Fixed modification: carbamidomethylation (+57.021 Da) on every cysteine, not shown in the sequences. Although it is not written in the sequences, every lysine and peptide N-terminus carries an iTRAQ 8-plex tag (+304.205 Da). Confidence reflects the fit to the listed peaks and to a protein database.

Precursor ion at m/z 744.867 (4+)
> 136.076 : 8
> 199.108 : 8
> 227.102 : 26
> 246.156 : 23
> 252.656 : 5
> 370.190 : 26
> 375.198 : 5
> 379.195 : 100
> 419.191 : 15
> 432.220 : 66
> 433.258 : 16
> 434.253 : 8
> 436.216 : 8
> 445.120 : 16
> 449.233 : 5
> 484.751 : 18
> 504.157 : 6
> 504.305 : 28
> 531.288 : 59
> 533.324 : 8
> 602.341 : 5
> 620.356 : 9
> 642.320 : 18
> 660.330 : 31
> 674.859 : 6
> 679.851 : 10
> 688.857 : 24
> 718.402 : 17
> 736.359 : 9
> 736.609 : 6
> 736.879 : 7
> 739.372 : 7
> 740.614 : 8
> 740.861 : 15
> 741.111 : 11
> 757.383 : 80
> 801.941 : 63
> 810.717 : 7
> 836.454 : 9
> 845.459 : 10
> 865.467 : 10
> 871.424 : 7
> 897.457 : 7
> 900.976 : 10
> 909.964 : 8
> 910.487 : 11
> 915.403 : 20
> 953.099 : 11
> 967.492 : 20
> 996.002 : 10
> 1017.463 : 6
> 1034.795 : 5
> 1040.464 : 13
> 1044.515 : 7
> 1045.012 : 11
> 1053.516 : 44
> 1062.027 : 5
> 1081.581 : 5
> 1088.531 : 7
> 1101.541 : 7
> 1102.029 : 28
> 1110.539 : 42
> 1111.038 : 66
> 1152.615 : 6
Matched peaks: 246.16 y2; 375.20 y3; 432.22 y4; 531.29 y5; 660.33 y6; 757.38 y7; 379.20 y7 2+; 871.42 y8; 436.22 y8 2+; 434.25 b1; 533.32 b2; 620.36 b3; 897.46 b5; 1081.58 b7; 1152.62 b8; 688.86 b10 2+; 801.94 b12 2+; 845.46 b13 2+; 967.49 b15 2+; 996.00 b16 2+; 1053.52 b17 2+; 1110.54 b18 2+; 642.32 y6-H2O; 739.37 y7-H2O; 370.19 y7-H2O 2+; 602.34 b3-H2O; 679.85 b10-H2O 2+; 836.45 b13-H2O 2+; 900.98 b14-H2O 2+; 1044.52 b17-H2O 2+; 1045.01 b17-NH3 2+; 1101.54 b18-H2O 2+; 1102.03 b18-NH3 2+; 740.61 parent-NH3 4+; 199.11 PE-CO internal; 227.10 PE internal; 136.08 Y immonium; 740.86 parent-NH3 4+ iso1; 741.11 parent-NH3 4+ iso2; 1111.04 b18 2+ iso1
Likeliest peptide: EVSYNALASHIISEDGDNPEVGEAR
Confidence: 99%
Chemical formula: C119[13C]7H198N35[15N]O47
Monoisotopic mass: 2975.4415 Da
Bond coverage: 18 of 24
Source protein: PAX-interacting protein 1 (Paxip1, A0ABK0M0L4)
Stretches of unproven order: Y4-N5, A6-L7, S9-H10, E14-D15, A24-R25

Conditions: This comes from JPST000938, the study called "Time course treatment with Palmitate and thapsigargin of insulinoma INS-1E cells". Species sampled: Rattus rattus. The sample: material: INS-1E insulinoma cells; strain: INS-1E. The proteins were cleaved with trypsin. How were the spectra acquired? On LTQ Orbitrap Velos, using HCD.